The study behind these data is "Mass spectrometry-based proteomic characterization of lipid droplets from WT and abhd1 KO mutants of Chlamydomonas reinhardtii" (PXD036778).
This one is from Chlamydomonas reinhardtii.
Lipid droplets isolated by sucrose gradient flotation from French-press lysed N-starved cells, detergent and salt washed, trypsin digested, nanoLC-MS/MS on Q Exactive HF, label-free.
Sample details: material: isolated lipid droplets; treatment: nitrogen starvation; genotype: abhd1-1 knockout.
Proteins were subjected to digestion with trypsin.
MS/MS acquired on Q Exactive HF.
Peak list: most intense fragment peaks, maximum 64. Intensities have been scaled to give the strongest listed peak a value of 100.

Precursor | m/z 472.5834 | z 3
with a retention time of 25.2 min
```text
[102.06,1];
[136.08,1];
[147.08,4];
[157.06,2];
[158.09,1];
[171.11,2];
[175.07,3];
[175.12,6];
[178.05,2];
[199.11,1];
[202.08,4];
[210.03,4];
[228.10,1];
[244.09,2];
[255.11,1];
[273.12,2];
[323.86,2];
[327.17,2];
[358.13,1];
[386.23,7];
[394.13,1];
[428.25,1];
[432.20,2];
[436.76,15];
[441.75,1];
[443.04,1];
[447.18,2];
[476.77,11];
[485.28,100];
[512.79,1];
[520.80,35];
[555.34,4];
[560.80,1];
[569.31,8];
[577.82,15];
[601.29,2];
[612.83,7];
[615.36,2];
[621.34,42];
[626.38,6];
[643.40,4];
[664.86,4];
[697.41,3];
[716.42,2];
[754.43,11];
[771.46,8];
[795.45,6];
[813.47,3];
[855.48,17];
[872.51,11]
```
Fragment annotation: a(2) 147.08, b(2)-H2O 157.06, y(1)-NH3 158.09, internal-PT-CO 171.11, b(2) 175.07, y(1) 175.12, internal-PT 199.11, internal-SN 202.08, b(3)-H2O 244.09, internal-SNA-H2O 255.11, internal-SNA 273.12, internal-APTG 327.17, b(4)-H2O 358.13, y(8)^2+ 386.23, y(9)^2+ 436.76, b(5) 447.18, y(10)-NH3^2+ 476.77, y(10)^2+ 485.28, y(11)^2+ 520.80, y(5)-NH3 555.34, y(12)-NH3^2+ 569.31, y(12)^2+ 577.82, y(13)-NH3^2+ 612.83, y(13)^2+ 621.34, y(6)-NH3 626.38, y(6) 643.40, y(14)^2+ 664.86, y(7)-NH3 697.41, y(8)-NH3 754.43, y(8) 771.46, y(9)-NH3 855.48, y(9) 872.51
Best hit: SSSNAPTGAAGALRR
Chance of being right: 0.99
Other contenders: none found
Modified residues: none
Molecular formula: C56H98N22O21
Matched intensity: 90%
Bond coverage: 9 of 14
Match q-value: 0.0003
Observed mass: 1414.728 Da
Order taken from the database: G8-A9, A10-R14